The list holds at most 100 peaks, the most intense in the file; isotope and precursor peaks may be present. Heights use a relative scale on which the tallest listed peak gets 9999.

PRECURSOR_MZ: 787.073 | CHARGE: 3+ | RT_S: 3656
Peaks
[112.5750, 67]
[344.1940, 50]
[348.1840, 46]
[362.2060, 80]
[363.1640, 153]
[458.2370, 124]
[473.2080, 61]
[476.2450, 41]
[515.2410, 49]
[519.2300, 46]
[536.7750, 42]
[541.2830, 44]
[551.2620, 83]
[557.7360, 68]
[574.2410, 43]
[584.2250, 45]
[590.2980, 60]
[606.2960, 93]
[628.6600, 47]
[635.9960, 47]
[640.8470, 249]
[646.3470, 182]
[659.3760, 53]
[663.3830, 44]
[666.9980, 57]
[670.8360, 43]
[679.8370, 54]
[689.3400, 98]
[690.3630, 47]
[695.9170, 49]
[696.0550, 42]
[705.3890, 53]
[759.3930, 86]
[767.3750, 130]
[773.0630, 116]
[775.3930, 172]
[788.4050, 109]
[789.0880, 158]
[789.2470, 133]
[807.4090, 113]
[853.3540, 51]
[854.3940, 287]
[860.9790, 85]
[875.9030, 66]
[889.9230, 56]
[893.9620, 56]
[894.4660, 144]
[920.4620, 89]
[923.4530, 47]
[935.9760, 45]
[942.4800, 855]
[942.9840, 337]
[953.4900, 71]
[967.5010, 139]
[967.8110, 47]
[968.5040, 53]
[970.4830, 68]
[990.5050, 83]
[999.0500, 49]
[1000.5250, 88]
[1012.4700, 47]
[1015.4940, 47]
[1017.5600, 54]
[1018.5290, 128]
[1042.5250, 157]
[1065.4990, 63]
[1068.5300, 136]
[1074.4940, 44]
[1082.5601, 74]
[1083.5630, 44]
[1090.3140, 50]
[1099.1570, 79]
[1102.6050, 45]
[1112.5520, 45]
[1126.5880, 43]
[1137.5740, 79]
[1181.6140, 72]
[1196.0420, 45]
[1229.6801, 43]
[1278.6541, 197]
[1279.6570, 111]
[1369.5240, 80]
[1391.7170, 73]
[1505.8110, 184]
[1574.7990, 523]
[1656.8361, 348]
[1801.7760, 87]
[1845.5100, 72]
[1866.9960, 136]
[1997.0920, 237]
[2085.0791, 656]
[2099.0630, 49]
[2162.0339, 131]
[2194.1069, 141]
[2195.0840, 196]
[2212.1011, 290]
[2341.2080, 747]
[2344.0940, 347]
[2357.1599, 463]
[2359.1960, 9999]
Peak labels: 344.1940 (y(3)-18) | 362.2060 (y(3)) | 363.1640 (b(3)) | 458.2370 (b(4)-18) | 476.2450 (b(4)) | 541.2830 (b(9)^2+) | 646.3470 (b(11)^2+) | 767.3750 (y(6)) | 854.3940 (y(7)) | 893.9620 (y(15)^2+) | 942.4800 (y(16)^2+) | 942.9840 (y(16)^2+ isotope) | 967.5010 (y(8)) | 968.5040 (y(8) isotope) | 990.5050 (b(17)-18^2+) | 1042.5250 (y(18)^2+) | 1068.5300 (y(9)) | 1181.6140 (y(10)) | 1278.6541 (y(11)) | 1279.6570 (y(11) isotope) | 1505.8110 (b(13)) | 1574.7990 (b(14)-18) | 2099.0630 (b(18)) | 2194.1069 (y(19)-18) | 2212.1011 (y(19)) | 2359.1960 (p)
What it could be:
- FQSLPHENKPLTLSNYQTNK 90%
Formula: C105H163N29O33 | Bond coverage: 13 of 19 | Source protein: Cystatin-B (CSTB, P04080) | Position in protein: 70-89 | Organism: Homo sapiens | Measured neutral mass: 2358.197 Da

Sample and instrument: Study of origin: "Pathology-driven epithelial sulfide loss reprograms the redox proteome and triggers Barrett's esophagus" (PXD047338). Material from Homo sapiens was analysed. The study examines protein persulfidation and total proteome changes in esophageal epithelium across healthy squamous, reflux-exposed (GERD) and metaplastic (Barrett's esophagus) tissue from patients. Experimental models altering hydrogen sulfide levels are also used. Recorded for this sample: material: esophageal biopsy. Cleaved with trypsin. The peptides were measured on timsTOF Pro 2.